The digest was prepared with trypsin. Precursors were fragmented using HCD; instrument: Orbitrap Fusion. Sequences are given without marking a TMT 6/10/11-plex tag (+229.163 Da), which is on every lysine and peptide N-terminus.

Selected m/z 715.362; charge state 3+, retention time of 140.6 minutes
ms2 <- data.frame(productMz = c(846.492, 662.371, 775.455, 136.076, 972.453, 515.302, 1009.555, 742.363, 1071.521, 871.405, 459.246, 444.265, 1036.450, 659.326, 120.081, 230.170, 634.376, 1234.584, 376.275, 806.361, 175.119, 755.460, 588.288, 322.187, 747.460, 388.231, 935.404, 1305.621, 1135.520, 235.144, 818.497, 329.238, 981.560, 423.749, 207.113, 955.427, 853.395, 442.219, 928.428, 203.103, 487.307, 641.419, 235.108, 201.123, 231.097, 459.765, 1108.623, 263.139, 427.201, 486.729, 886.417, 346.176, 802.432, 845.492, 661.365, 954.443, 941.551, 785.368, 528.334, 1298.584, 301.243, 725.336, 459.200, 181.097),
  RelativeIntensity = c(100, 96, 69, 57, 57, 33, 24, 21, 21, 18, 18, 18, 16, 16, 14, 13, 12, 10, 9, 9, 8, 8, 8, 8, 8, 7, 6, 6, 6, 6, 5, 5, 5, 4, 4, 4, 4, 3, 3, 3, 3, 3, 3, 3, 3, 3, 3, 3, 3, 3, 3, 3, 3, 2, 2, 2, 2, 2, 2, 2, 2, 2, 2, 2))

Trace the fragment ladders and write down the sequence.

With m/z 715.362 and charge 3+, the precursor has a neutral mass of 2143.064 Da.

y series | from C-terminus | start H2O + H+ (19.018):
y1 175.119: +156.101 = R
y2 322.187: +147.068 = F
y3 459.246: +137.059 = H
y4 588.288: +129.042 = E
y5 659.326: +71.038 = A
y6 806.361: +147.035 = M(+15.99)
y7 935.404: +129.043 = E
y8 1036.450: +101.046 = T
y9 1135.520: +99.070 = V
y10 1298.584: +163.064 = Y
Subtract the last y ion from the whole peptide (MH+): 845.49 = a stretch that the mass alone does not identify

b series, reading in from the N-terminus, initial value a proton (1.007):
b1 329.238: +328.231 = V with the terminal +229.16
b2 444.265: +115.027 = D
b3 515.302: +71.037 = A
b4 662.371: +147.069 = F
b5 775.455: +113.084 = L/I
b6 846.492: +71.037 = A
b7 1009.555: +163.063 = Y
b8 1108.623: +99.068 = V

The peptide matched here is VDAFLAYVTEM[+15.9949]AEHFR; its mass is calculated as 2143.061 Da. Caveat: nothing in these steps tells L from I.

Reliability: almost certain, 99%
Peak labels: 846.49: b_6; 662.37: b_4; 775.46: b_5; 136.08: imm Y; 972.45: y_8-CH4SO; 515.30: b_3; 1009.56: b_7; 742.36: y_6-CH4SO; 1071.52: y_9-CH4SO; 871.41: y_7-CH4SO; 459.25: y_3; 444.27: b_2; 1036.45: y_8; 659.33: y_5; 120.08: imm F; 230.17: tag ion; 634.38: a_4; 1234.58: y_10-CH4SO; 806.36: y_6; 175.12: y_1; 588.29: y_4; 322.19: y_2; 747.46: a_5; 935.40: y_7; 1305.62: y_11-CH4SO; 1135.52: y_9; 235.14: int YV-CO; 818.50: a_6; 329.24: b_1; 981.56: a_7; 207.11: int AY-CO; 442.22: y_3-NH3; 203.10: int TE-CO; 487.31: a_3; 235.11: int AY; 201.12: int VT; 231.10: int TE; 1108.62: b_8; 263.14: int YV; 1298.58: y_10; 301.24: a_1; 459.20: y_7-H2O++